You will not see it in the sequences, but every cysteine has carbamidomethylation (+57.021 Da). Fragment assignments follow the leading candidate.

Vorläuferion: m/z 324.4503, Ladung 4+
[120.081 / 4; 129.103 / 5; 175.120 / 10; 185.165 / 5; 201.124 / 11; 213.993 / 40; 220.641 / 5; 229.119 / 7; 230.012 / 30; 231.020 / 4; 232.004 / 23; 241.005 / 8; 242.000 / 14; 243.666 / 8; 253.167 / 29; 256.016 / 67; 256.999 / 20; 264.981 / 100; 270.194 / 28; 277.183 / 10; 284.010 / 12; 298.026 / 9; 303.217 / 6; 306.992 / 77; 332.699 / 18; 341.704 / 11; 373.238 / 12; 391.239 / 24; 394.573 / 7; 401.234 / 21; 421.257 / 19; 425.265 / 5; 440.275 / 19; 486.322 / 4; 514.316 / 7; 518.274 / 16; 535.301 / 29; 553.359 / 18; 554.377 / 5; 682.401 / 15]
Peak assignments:
y1-H2O 129.103
b3++ 201.124
y3++ 220.641
b2-NH3 253.167
b2 270.194
y4++ 277.183
y2 303.217
y5-H2O++ 332.699
y5++ 341.704
a3 373.238
y6++ 391.239
y9+++ 394.573
b3 401.234
y3 440.275
a4 486.322
b4 514.316
y4 553.359
y5 682.401
Possible peptides: {"LRMIVELHRK": "very high, 99%"}
Modifications: none; Chemical formula: C57H103N19O13S; Calculated monoisotopic mass: 1293.7703 Da; Precursor error: +1.3 ppm; Cleavages seen: 8 of 9; Protein: Protein cramped-like (CRAMP1, Q96RY5); Species: Homo sapiens; Observed mass: 1293.772 Da; Order taken from the database: R9-K10

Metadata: The sample was prepared from Homo sapiens. The protein sample was treated with trypsin for digestion. Tandem mass spectra were obtained by HCD.